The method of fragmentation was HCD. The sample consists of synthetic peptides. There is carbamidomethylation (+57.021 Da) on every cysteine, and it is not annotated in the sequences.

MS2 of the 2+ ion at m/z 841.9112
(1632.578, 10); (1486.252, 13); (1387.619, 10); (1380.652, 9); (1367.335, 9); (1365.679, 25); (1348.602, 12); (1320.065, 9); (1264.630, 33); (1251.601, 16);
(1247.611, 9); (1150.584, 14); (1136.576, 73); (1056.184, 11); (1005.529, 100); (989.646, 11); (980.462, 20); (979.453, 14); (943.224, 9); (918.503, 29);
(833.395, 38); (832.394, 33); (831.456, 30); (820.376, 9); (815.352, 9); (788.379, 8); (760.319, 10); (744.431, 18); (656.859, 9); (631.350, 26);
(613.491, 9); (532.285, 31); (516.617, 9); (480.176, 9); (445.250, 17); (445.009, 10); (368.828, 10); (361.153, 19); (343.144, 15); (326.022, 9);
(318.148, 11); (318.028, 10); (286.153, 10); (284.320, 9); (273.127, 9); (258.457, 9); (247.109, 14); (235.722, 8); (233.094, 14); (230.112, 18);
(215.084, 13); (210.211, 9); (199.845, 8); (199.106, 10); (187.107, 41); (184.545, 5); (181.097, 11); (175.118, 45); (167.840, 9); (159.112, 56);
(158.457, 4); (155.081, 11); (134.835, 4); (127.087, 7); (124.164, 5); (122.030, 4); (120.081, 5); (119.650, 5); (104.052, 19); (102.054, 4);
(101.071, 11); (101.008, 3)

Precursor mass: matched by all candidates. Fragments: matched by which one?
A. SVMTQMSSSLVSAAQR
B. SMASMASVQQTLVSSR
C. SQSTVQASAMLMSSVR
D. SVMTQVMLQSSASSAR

A: SVMTQMSSSLVSAAQR. Count the b and y ions that match: 14 for A, 2 for B, 1 for C and 6 for D.

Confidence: almost certain, 99%
Peak identities:
- y1, 175.118
- y4, 445.250
- y5, 532.285
- y6, 631.350
- y7, 744.431
- y8, 831.456
- y9, 918.503
- y10, 1005.529
- y11, 1136.576
- y12, 1264.630
- y13, 1365.679
- b2, 187.107
- b3, 318.148
- b14, 1380.652
- y2-NH3, 286.153
- y12-NH3, 1247.611
- a2, 159.112
- precursor-NH3++, 833.395
- internal MT-H2O, 215.084
- internal TQ, 230.112
- internal MT, 233.094
- internal MTQ-H2O, 343.144
- internal MTQ, 361.153
- imm(Q), 101.071
- imm(M), 104.052